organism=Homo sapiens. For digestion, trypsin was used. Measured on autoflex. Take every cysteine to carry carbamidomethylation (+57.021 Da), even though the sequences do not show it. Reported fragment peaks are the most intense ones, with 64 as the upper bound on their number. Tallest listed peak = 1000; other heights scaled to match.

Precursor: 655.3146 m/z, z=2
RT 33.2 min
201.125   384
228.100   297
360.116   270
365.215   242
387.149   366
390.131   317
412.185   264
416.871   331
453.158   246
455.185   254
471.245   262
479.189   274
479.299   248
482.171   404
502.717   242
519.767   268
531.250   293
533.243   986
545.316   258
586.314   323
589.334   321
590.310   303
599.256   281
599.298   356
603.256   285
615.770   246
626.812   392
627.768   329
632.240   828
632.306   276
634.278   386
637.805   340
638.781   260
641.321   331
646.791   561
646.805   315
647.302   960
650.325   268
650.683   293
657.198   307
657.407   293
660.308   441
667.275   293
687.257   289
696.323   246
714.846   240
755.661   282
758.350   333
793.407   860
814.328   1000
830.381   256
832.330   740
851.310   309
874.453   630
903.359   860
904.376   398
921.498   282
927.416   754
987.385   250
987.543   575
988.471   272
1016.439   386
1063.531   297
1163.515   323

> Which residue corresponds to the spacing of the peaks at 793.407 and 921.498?
Measured gap 128.091 versus residue mass 128.095: a match to lysine (K).

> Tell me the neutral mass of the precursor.
(m/z − 1.00728) × 2 = 1308.615 Da.

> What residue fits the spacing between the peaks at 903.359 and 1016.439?
Delta = 113.080; match: leucine or isoleucine (L/I) (residue mass 113.084).

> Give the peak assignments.
* 793.407 = y7
* 921.498 = y8
* 632.240 = b6
* 832.330 = b8
* 903.359 = b9
* 1016.439 = b10
* 1163.515 = b11
* 589.334 = y5-H2O
* 590.310 = y5-NH3
* 814.328 = b8-H2O
* 646.805 = precursor-NH3++
* 387.149 = int DAEA

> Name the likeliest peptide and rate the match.
N(+0.98)GTDKDAEALFK
Certainty: 95%